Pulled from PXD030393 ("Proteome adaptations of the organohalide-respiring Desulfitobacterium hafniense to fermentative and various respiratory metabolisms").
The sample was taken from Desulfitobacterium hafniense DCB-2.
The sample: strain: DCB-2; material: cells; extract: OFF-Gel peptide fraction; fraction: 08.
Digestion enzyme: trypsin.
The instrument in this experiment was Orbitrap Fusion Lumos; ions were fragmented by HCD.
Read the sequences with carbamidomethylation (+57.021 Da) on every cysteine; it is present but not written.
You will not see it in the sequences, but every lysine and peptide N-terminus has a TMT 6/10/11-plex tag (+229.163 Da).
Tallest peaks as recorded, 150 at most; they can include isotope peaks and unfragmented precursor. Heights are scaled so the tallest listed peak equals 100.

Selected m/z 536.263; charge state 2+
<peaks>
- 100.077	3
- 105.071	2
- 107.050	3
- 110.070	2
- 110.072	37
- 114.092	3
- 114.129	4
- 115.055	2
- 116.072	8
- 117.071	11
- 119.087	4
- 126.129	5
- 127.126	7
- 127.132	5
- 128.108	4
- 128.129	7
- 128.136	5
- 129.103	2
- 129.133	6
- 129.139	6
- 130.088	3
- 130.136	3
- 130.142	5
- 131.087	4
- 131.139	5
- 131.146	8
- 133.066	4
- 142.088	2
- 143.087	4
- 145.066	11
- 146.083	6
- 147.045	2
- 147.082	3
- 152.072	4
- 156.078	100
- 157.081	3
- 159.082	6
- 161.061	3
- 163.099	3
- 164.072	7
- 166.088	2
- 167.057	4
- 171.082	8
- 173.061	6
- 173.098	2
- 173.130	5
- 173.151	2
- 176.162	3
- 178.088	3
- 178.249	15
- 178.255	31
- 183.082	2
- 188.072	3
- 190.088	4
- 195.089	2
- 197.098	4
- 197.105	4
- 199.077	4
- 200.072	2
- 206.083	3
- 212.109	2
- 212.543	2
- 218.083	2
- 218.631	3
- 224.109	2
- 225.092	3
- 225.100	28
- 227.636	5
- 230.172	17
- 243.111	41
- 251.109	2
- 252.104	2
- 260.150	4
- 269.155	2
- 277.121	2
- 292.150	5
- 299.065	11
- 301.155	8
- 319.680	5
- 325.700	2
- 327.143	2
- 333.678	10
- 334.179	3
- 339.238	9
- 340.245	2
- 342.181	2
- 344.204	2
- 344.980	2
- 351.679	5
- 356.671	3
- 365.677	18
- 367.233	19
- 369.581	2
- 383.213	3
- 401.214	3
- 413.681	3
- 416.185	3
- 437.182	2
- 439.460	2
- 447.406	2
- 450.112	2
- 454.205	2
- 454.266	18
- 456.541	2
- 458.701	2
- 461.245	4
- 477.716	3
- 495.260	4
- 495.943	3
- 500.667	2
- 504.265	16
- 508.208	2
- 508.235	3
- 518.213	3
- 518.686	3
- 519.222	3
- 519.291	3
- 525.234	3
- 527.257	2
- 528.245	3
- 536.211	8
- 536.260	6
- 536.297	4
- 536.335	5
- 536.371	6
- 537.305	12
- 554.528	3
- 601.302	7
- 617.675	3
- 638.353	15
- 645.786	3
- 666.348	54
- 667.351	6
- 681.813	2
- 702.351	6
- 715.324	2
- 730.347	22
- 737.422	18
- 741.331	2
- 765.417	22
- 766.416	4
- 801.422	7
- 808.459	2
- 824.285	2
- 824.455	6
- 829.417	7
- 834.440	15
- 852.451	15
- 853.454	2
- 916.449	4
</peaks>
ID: HSM[Oxidation]EVSH (99%)
Modified residues: oxidation on M3 | Molecular formula: C41[13C]4H71N12[15N]O15S | Monoisotopic mass: 1070.5018 Da | Intensity explained: 53% | Bonds covered: 6 of 6 | Protein match: Ribonuclease Y (rny, Q24W62) | Position in protein: 343-349 | Protein's organism: Desulfitobacterium hafniense | Measured neutral mass: 1070.511 Da | Order not fixed by the main ion series: none
Peaks accounted for:
* 156.078 = y1
* 243.111 = y2
* 342.181 = y3
* 367.233 = b1
* 454.266 = b2
* 601.302 = b3
* 730.347 = b4
* 365.677 = b4^2
* 829.417 = b5
* 916.449 = b6
* 225.100 = y2-H2O
* 537.305 = b3-CH4SO
* 666.348 = b4-CH4SO
* 356.671 = b4-H2O^2
* 765.417 = b5-CH4SO
* 852.451 = b6-CH4SO
* 339.238 = a1
* 702.351 = a4
* 801.422 = a5
* 504.265 = p-CH4SO^2
* 527.257 = p-H2O^2
* 110.072 = imm H
* 230.172 = whole tag
* 126.129 = tag reporter
* 127.126 = tag reporter
* 127.132 = tag reporter
* 128.129 = tag reporter
* 128.136 = tag reporter
* 129.133 = tag reporter
* 129.139 = tag reporter
* 130.136 = tag reporter
* 130.142 = tag reporter
* 131.139 = tag reporter
* 131.146 = tag reporter
* 157.081 = y1 iso1
* 667.351 = b4-CH4SO iso1
* 766.416 = b5-CH4SO iso1
* 853.454 = b6-CH4SO iso1